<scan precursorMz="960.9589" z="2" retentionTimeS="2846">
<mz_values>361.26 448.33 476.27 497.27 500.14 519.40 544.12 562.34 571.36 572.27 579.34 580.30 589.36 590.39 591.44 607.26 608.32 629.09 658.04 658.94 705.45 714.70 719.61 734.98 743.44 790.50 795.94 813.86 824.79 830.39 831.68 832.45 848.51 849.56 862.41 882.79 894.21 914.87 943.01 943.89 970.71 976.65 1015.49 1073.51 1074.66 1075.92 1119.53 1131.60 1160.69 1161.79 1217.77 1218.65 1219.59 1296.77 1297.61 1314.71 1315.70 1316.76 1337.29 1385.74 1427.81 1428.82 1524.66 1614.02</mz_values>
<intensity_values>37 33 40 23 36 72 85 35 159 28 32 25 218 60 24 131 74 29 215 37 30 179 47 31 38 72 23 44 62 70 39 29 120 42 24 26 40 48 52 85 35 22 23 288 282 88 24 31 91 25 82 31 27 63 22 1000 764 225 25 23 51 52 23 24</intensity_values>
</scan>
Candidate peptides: {"GSEGYLPGSPGEASLTGWR": 0.99}
Modifications: none | Error: +1.0 ppm | Bond coverage: 11 of 18 | Neutral mass: 1919.903 Da | Specificity: one end was not made by the enzyme
What each peak is: 1314.71 y13+ | 1315.70 y13+ M+1 | 1073.51 y10+ | 589.36 b6-H2O+ | 658.04 y13++ | 714.70 y14++ | 607.26 b6+ | 848.51 b9+ | 1160.69 y11+ | 1217.77 y12+ | 519.40 y4+ | 790.50 y7+ | 830.39 b9-H2O+ | 1296.77 y13-H2O+ | 590.39 b6-H2O+ M+1 | 1428.82 y14+ M+1 | 1427.81 y14+ | 719.61 y6+ | 849.56 b9+ M+1 | 476.27 b5-H2O+ | 743.44 b8-H2O+ | 361.26 y2+ | 579.34 a6+ | 1218.65 y12+ M+1 | 1131.60 b12+ | 1161.79 y11+ M+1 | 795.94 y15++ | 976.65 y9+

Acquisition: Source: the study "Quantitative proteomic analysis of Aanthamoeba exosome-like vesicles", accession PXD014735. The sample material stems from Acanthamoeba castellanii. Sample conditions: strain: ATCC 30010; material: extracellular vesicles from culture supernatant; medium: PYG medium (proteose peptone yeast extract glucose); extract: exosome-like vesicle protein, trypsin digest, desalted. The digestion used trypsin. Data were collected with CID fragmentation on LTQ Orbitrap. Fragment m/z values are accurate only to about 0.5.